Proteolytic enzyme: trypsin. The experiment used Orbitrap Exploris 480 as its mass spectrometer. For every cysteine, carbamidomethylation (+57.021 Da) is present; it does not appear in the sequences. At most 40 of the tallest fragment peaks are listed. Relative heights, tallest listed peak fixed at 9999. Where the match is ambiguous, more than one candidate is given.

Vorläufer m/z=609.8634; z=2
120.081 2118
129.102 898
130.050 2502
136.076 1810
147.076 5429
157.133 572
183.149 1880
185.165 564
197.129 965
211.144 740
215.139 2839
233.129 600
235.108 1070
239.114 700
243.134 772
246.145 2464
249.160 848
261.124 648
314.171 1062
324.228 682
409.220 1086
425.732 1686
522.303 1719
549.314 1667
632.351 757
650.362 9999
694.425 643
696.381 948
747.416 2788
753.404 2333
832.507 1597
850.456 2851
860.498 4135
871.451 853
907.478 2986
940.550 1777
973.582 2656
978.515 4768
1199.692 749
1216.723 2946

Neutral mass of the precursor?
Taking the proton mass 1.00728 off the m/z and then multiplying by 2 gives 1217.712 Da.

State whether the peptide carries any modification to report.
No, nothing to report.

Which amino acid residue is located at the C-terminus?
Q, that is, glutamine.

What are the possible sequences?
THGLLQPILVQ
Match probability: 0.99

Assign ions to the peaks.
130.050 -> y1-NH3; 147.076 -> y1; 183.149 -> int PI-CO; 211.144 -> int PI; 239.114 -> b2; 246.145 -> y2; 324.228 -> int PIL; 409.220 -> b4; 522.303 -> b5; 632.351 -> b6-H2O; 650.362 -> b6; 747.416 -> b7; 832.507 -> a8; 860.498 -> b8; 973.582 -> b9